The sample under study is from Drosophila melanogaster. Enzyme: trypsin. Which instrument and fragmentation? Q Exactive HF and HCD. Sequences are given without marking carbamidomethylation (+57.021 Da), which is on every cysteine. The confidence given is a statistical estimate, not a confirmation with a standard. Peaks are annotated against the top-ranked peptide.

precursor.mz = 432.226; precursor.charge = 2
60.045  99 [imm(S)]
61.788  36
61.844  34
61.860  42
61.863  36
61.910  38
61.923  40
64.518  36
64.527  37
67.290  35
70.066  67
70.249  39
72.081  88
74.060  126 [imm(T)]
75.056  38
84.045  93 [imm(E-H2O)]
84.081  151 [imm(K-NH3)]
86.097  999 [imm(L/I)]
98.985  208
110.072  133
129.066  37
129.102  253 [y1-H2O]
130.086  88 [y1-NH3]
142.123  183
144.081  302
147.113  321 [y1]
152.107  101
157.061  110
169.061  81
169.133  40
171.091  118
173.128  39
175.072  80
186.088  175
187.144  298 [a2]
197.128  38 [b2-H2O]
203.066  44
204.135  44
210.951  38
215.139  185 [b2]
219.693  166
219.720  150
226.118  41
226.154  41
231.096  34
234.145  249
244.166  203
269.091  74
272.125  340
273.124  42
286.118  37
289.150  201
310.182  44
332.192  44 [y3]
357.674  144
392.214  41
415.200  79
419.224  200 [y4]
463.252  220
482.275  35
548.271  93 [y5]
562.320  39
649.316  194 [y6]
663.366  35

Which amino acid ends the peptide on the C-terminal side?
K = lysine.

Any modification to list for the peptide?
No modification to report.

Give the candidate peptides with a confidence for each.
LTTESGQK
Estimated probability: 0.99
Apparently also in the isolation window: SDTVASTGK [z=2] - 203.066 b2, 204.135 y2, 392.214 y4, 463.252 y5, 562.320 y6, 663.366 y7